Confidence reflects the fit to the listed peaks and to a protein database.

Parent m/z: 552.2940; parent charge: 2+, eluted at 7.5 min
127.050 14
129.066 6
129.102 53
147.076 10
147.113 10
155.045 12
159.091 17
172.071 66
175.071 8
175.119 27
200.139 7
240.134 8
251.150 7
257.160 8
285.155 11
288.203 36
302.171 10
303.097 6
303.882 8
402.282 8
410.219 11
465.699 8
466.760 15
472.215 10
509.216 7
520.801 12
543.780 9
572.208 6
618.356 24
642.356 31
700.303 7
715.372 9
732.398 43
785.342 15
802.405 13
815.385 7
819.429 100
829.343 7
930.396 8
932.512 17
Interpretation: GNLSNSEVKR [high, 99%]
Elemental formula: C44H78N16O17
Intensity explained: 54%
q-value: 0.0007
From protein: Tumor necrosis factor alpha-induced protein 2 (TNFAIP2, Q03169)
Residues: 620-629
Protein's organism: Homo sapiens
Neutral mass: 1102.573 Da
Order taken from the database: G1-N2, S6-E7, V8-K9
Fragment annotation: 155.045 (b2-NH3+); 172.071 (b2+); 175.119 (y1+); 257.160 (a3+); 285.155 (b3+); 402.282 (y3+); 410.219 (y7++); 466.760 (y8++); 543.780 (precursor-NH3++); 618.356 (y5+); 715.372 (y6-NH3+); 732.398 (y6+); 802.405 (y7-NH3+); 819.429 (y7+); 932.512 (y8+)

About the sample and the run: The sample was sourced from Homo sapiens. The sample: material: right atrium biopsy; clinical group: mitral valve regurgitation; fraction: 9. Proteins were digested with trypsin. These are HCD spectra acquired on Q Exactive.